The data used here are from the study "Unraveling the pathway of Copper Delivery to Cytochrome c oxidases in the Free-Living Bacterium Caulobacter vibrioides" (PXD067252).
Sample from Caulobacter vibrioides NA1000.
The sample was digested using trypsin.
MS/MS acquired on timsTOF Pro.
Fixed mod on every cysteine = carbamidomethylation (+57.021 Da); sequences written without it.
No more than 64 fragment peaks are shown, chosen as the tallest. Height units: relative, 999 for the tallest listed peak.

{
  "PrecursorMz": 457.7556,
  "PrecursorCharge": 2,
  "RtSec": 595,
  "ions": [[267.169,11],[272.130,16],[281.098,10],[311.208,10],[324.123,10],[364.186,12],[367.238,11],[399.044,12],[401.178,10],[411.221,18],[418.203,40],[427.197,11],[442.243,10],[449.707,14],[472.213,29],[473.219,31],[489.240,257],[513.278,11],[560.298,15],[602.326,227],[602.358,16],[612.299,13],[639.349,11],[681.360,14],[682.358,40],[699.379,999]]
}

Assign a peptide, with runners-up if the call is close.
1. SKPIAENR (confidence 0.99)

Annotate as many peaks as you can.
y(2)-NH3 at 272.130; y(3)-NH3 at 401.178; int(PIAE) at 411.221; y(3) at 418.203; y(4)-NH3 at 472.213; y(4) at 489.240; y(5) at 602.326; y(6)-H2O at 681.360; y(6)-NH3 at 682.358; y(6) at 699.379

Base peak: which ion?
Identity of m/z 699.379: y(6) - the last 6 residues (PIAENR), charge 1+.